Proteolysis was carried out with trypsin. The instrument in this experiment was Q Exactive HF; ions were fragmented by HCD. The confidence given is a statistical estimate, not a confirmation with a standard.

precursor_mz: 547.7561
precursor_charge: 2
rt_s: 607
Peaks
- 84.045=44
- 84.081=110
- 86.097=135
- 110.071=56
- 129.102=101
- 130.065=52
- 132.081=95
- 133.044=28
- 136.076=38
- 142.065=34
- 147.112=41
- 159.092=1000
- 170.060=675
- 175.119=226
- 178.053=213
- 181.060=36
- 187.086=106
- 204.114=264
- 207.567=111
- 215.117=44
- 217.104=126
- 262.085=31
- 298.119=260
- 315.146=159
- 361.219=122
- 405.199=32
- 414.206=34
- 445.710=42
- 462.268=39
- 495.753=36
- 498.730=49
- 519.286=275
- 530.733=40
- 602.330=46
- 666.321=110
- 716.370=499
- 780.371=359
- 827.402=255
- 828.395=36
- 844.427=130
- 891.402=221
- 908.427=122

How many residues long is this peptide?
Number of residues: 9.

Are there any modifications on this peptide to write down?
Yes, namely oxidation on M4.

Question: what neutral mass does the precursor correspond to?
1093.498 Da [(m/z − 1.00728) × 2].

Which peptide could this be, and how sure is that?
#1 WQNM[+15.9949]GTSVR - 0.99

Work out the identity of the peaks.
Imm-Q-NH3 (84.05), Imm-W (159.09), y1 (175.12), internal NM[+15.9949] (262.09), b2-NH3 (298.12), b2 (315.15), y3 (361.22), y8-H2O(2+) (445.71), y4 (462.27), y5 (519.29), y6-CH4SO (602.33), y6 (666.32), y7-CH4SO (716.37), y7 (780.37), y8-CH4SO (844.43), y8-NH3 (891.40), y8 (908.43)

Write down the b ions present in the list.
b2.

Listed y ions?
y1, y3, y4, y5, y6, y7 and y8.

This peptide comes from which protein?
Protein PIMREG (PIMREG, Q9BSJ6), residues 5 to 13.

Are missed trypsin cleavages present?
Zero missed sites.